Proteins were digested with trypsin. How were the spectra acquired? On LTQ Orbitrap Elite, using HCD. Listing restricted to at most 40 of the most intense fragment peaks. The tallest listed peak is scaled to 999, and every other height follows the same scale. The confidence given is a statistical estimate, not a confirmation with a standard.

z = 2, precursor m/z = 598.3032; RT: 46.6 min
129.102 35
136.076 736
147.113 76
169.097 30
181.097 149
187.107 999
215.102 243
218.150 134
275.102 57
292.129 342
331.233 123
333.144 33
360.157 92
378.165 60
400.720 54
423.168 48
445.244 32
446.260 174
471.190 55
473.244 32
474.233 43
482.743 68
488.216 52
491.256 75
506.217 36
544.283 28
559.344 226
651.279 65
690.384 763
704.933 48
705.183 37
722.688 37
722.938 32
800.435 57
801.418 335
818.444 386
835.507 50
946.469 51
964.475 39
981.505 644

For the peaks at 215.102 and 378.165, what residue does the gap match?
Gap 163.063: tyrosine (Y), residue mass 163.063.

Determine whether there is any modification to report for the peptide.
No, there is none to report.

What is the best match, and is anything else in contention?
#1 DVYQMLDIAK [very strong, 99%]

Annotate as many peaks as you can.
m/z 187.107: a2+
m/z 690.384: y6+
m/z 136.076: imm. Y
m/z 981.505: y8+
m/z 818.444: y7+
m/z 292.129: internal-YQ
m/z 801.418: y7-NH3+
m/z 215.102: b2+
m/z 559.344: y5+
m/z 446.260: y4+
m/z 218.150: y2+
m/z 331.233: y3+
m/z 360.157: b3-H2O+
m/z 147.113: y1+
m/z 491.256: y8++
m/z 482.743: y8-NH3++
m/z 378.165: b3+
m/z 800.435: y7-H2O+
m/z 400.720: y7-H2O++
m/z 488.216: b4-H2O+
m/z 423.168: internal-YQM
m/z 964.475: y8-NH3+
m/z 129.102: y1-H2O+
m/z 473.244: internal-MLDI

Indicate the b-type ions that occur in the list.
b2 and b3.

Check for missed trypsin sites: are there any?
No.

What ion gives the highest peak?
The ion a2+ accounts for m/z 187.107: the first 2 residues (DV), charge 1+, minus CO.

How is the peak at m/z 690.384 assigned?
What appears at m/z 690.384 is y6+, namely the last 6 residues (MLDIAK), charge 1+.